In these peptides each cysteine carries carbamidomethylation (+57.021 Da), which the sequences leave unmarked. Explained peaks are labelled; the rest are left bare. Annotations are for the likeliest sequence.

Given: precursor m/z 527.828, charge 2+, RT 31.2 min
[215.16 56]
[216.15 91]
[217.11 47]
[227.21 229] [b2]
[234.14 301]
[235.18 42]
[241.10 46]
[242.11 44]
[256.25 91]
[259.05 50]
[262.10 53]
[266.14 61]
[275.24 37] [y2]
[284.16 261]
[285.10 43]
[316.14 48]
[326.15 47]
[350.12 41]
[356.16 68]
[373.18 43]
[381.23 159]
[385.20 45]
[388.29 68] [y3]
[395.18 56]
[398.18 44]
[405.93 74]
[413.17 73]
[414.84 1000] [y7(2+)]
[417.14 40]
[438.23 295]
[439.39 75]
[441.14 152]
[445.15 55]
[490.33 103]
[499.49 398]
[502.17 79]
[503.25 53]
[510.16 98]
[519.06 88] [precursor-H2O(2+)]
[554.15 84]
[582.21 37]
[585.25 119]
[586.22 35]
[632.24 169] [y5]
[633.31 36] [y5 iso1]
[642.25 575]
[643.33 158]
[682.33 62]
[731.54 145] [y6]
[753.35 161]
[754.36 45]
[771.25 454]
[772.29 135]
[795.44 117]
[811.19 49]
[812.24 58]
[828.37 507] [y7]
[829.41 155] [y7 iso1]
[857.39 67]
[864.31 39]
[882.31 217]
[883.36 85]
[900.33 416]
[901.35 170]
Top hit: LLPVEDLKK 99%
Cleavages seen: 5 of 8
Protein: Purine catabolism regulatory protein (pucR, O32138)
Organism: Bacillus subtilis
Precursor neutral mass: 1053.641 Da
Residues the ladder does not order: E5-D6

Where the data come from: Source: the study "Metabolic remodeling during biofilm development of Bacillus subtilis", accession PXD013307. The sample was taken from Bacillus subtilis subsp. subtilis NCIB 3610 = ATCC 6051 = DSM 10. Sample conditions: strain: NCIB 3610; material: pellicle biofilm cells; time: 32 h. Protein cleavage by trypsin. How were the ions fragmented? By HCD. Fragment tolerance: 0.5 m/z.